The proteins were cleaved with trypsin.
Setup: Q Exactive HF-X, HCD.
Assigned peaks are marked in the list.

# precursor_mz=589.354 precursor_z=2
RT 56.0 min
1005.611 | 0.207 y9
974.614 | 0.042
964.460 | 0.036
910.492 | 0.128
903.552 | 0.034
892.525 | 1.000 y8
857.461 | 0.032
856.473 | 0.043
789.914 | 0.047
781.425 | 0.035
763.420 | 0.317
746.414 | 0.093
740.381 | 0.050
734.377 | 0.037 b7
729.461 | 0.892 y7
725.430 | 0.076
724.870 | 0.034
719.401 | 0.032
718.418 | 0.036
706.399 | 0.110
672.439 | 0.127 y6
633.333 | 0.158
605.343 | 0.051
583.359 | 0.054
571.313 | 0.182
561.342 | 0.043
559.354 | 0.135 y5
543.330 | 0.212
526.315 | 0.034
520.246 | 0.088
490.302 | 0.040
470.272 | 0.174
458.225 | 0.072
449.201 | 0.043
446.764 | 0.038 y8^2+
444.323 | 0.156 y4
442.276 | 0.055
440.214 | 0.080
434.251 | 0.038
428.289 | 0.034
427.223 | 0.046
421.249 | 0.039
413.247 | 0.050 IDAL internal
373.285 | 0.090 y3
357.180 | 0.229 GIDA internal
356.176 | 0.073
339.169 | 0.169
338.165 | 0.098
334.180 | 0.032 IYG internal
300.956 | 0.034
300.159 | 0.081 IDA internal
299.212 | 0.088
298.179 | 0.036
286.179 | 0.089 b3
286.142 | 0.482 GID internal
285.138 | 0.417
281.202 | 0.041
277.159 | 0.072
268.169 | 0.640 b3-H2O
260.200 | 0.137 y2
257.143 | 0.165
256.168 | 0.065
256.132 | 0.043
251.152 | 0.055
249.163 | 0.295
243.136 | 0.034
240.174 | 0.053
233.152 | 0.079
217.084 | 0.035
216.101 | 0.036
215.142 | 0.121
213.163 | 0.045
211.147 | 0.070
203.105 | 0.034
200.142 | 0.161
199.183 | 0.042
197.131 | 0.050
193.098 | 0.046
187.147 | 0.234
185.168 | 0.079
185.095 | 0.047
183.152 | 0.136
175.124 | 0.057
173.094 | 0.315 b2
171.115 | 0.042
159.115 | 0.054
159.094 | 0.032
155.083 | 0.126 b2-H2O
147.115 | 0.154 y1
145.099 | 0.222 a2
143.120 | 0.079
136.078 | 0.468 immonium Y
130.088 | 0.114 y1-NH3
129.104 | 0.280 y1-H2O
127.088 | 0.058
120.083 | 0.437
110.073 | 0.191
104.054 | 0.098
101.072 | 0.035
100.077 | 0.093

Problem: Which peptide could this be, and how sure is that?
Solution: ATIYGIDALIK
Confidence: 99%
Close rivals: none close

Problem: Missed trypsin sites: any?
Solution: No, none.

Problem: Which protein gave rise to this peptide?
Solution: 2-succinyl-5-enolpyruvyl-6-hydroxy-3-cyclohexene-1-carboxylate synthase (menD, A0A9Q3XTB0, Leuconostoc gasicomitatum), residues 254 to 264.

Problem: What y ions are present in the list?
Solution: y1, y2, y3, y4, y5, y6, y7, y8 and y9.

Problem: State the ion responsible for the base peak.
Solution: m/z 892.525 is y8: the last 8 residues (YGIDALIK), charge 1+.